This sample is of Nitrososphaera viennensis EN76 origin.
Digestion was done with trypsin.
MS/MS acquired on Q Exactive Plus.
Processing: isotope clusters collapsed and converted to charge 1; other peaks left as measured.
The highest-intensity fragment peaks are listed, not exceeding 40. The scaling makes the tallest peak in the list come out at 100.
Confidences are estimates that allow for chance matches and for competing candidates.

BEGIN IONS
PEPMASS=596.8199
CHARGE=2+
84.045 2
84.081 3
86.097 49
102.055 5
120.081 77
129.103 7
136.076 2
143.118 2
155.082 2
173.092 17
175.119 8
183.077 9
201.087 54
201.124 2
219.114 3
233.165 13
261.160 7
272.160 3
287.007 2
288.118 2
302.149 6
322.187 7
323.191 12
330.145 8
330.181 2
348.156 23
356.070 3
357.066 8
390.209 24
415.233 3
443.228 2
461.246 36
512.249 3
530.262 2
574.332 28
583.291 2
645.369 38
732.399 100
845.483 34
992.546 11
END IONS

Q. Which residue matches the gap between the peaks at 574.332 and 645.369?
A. Delta = 71.037; match: alanine (A) (residue mass 71.037).

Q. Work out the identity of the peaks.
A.
Imm-E-H2O 84.045
Imm-L/I 86.097
a1 102.055
Imm-F 120.081
a2 173.092
y1 175.119
b2-H2O 183.077
b2 201.087
internal LS 201.124
internal AF 219.114
internal FL-CO 233.165
internal FL 261.160
internal LSA 272.160
y7(2+) 323.191
b3-H2O 330.145
b3 348.156
y4 390.209
b4-H2O 443.228
b4 461.246
b5-H2O 530.262
y6 574.332
y7 645.369
b7 732.399
y9 845.483
y10 992.546

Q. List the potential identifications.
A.
1. EAFLSALAGSAR	99%